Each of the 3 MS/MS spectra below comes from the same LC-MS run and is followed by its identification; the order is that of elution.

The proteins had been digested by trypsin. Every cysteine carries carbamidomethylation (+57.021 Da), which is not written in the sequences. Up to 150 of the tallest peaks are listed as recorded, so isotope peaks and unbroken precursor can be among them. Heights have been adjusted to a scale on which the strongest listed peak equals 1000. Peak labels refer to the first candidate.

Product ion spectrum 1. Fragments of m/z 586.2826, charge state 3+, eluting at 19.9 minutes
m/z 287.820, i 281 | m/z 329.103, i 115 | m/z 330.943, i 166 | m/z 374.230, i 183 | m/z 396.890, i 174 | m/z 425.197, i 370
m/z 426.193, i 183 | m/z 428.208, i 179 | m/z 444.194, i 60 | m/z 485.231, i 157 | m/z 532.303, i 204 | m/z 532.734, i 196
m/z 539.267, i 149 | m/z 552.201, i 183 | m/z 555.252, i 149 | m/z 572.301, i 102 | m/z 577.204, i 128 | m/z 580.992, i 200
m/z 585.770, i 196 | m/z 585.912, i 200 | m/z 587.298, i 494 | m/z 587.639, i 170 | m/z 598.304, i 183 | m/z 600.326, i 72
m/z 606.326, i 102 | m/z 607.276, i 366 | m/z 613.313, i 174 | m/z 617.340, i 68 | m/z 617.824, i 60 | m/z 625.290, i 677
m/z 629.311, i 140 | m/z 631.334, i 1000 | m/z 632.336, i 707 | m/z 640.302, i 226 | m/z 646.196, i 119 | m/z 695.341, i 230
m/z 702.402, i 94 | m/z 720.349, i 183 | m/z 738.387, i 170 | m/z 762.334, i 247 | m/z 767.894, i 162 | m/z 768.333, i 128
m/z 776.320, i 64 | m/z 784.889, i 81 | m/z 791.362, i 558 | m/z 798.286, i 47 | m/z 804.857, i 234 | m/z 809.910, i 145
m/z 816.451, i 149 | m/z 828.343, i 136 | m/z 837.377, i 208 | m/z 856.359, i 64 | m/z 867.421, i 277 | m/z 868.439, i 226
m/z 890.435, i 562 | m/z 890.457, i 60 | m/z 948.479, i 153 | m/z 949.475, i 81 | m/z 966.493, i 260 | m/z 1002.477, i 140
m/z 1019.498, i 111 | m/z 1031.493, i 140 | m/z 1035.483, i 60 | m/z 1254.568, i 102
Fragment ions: 631.334 is y6, 791.362 is y7 +C, 890.435 is y8 +V, 1019.498 is y9 +E, 625.290 is b6, 738.387 is b7 +I, 867.421 is b8 +E, 966.493 is b9 +V, 1254.568 is b12 +CGA, 607.276 is b6-H2O, 948.479 is b9-H2O, 632.336 is y6 M+1, 949.475 is b9-H2O M+1
Putative peptide: VHTEASIEVCGAEVQK
Estimated confidence: 0.90
Other possibilities: none close
Chemical formula: C73H121N21O27S; Share of listed intensity explained: 38%

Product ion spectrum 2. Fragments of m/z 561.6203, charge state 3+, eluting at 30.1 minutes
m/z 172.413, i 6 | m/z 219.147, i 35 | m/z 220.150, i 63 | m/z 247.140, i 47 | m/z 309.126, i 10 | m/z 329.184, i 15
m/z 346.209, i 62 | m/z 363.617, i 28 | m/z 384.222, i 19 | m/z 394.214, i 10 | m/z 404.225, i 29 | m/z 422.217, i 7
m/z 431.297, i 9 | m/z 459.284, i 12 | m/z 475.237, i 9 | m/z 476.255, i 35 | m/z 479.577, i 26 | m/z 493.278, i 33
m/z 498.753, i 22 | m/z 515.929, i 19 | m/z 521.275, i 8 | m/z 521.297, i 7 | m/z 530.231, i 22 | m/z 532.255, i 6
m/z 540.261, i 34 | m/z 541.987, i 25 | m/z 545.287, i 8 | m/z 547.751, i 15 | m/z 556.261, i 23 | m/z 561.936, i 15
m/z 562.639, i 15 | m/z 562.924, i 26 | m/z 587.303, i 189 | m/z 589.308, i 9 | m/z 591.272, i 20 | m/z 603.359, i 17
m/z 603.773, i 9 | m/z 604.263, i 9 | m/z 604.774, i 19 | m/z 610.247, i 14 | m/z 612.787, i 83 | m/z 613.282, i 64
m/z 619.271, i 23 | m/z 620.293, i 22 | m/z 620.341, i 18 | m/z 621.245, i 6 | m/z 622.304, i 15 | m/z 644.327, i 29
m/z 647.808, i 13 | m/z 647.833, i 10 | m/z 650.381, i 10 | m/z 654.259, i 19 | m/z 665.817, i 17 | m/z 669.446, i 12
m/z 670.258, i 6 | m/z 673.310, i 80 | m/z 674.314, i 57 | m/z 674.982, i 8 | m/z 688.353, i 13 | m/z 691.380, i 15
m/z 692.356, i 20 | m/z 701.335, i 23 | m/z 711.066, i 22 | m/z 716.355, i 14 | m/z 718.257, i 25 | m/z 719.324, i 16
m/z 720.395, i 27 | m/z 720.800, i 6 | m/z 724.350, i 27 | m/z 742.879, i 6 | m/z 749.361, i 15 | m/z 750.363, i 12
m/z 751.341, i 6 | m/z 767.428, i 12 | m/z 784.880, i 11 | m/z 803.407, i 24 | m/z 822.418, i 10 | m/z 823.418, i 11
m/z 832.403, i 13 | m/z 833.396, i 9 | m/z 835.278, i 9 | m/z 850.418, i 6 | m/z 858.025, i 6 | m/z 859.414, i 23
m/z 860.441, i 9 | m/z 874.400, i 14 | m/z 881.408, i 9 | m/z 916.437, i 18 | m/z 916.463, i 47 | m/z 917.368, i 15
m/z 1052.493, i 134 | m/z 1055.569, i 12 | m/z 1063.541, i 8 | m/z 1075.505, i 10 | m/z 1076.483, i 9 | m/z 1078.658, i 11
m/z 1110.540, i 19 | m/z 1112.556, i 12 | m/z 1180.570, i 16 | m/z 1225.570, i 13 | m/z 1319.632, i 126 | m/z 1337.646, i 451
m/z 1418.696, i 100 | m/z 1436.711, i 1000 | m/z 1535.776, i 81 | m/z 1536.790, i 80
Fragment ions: 587.303 is y5, 688.353 is y6 +T, 859.414 is y8 +GN, 916.437 is y9 +G, 1110.540 is y11 +GH, 612.787 is y12++ +N, 1337.646 is y13 +L, 1436.711 is y14 +V, 479.577 is y14+++, 1535.776 is y15 +V, 247.140 is b2 +FV, 346.209 is b3 +V, 459.284 is b4 +L, 767.428 is b7 +NGH, 603.773 is y12-H2O++, 604.263 is y12-NH3++, 1319.632 is y13-H2O, 1418.696 is y14-H2O, 540.261 is b11-NH3++, 219.147 is a2, 431.297 is a4, 309.126 is NGH internal, 384.222 is VLNG internal, 1536.790 is y15 M+1
Putative peptide: FVVLNGHGGNTPSIDR
Estimated confidence: 0.99
Other possibilities: none close
Chemical formula: C73H115N23O23; Share of listed intensity explained: 61%

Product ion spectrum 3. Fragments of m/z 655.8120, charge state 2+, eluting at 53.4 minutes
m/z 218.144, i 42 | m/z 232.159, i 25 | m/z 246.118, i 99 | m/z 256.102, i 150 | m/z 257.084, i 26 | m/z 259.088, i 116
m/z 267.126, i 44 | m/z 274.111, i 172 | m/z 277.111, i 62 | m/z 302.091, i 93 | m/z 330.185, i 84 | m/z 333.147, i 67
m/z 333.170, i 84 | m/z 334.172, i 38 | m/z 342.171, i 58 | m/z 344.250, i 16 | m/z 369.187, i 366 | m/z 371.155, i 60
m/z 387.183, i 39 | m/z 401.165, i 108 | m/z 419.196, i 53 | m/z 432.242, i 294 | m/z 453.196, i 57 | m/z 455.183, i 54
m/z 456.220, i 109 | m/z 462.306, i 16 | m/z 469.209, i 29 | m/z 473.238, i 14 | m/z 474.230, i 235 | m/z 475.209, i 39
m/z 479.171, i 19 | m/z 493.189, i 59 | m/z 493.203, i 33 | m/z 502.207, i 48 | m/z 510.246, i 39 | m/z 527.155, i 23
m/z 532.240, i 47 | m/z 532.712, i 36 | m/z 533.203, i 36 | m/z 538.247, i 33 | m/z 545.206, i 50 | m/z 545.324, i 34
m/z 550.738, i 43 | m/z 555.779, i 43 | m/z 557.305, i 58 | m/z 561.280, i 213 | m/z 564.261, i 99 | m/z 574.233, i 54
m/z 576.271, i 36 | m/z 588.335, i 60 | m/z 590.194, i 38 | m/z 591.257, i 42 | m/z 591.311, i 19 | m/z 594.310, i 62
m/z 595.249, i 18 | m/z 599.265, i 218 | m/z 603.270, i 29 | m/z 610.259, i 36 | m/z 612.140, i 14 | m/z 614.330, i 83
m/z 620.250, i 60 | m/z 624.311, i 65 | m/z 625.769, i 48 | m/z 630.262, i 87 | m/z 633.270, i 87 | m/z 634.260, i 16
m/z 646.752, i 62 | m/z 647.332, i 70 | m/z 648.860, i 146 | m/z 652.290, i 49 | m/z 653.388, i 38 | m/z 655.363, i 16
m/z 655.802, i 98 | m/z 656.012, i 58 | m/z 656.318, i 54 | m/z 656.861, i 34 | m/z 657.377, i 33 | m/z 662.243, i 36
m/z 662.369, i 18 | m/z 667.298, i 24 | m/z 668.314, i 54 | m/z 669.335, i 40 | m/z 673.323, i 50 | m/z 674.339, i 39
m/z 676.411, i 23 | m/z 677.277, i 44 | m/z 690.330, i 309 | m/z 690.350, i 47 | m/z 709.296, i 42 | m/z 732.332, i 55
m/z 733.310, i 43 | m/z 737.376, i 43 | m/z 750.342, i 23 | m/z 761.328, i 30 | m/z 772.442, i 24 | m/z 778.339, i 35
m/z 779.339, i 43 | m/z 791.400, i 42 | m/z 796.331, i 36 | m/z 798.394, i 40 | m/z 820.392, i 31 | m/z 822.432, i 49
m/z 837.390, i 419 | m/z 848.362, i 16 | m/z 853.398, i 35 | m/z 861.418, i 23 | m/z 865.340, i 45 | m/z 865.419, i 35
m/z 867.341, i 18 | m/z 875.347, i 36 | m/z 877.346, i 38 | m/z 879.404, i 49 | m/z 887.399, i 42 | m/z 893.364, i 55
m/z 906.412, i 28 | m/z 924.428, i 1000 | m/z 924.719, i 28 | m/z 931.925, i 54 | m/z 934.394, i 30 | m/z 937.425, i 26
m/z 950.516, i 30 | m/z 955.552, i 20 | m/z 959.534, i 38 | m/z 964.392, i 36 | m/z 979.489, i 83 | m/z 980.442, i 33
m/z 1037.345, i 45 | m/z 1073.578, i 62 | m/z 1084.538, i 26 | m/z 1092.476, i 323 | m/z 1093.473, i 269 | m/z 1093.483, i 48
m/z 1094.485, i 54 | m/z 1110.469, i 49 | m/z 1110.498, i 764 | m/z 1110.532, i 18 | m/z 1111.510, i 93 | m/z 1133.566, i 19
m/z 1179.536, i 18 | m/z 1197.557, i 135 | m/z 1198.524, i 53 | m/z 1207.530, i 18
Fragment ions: 218.144 is y2 +AK, 333.170 is y3 +D, 432.242 is y4 +V, 561.280 is y5 +E, 690.330 is y6 +E, 837.390 is y7 +F, 419.196 is y7++, 924.428 is y8 +S, 1110.498 is y9 +W, 1197.557 is y10 +S, 599.265 is y10++, 474.230 is b4, 750.342 is b6 +FE, 879.404 is b7 +E, 906.412 is y8-H2O, 1092.476 is y9-H2O, 1179.536 is y10-H2O, 369.187 is b3-H2O, 456.220 is b4-H2O, 732.332 is b6-H2O, 259.088 is EE internal, 493.189 is SFEE internal, 334.172 is y3 M+1, 1093.473 is y9-H2O M+1, 1093.483 is y9-H2O M+1, 1094.485 is y9-H2O M+2, 1111.510 is y9 M+1
Putative peptide: LSWSFEEVDAK
Estimated confidence: 0.99
Other possibilities: none close
Chemical formula: C60H87N13O20; Share of listed intensity explained: 50%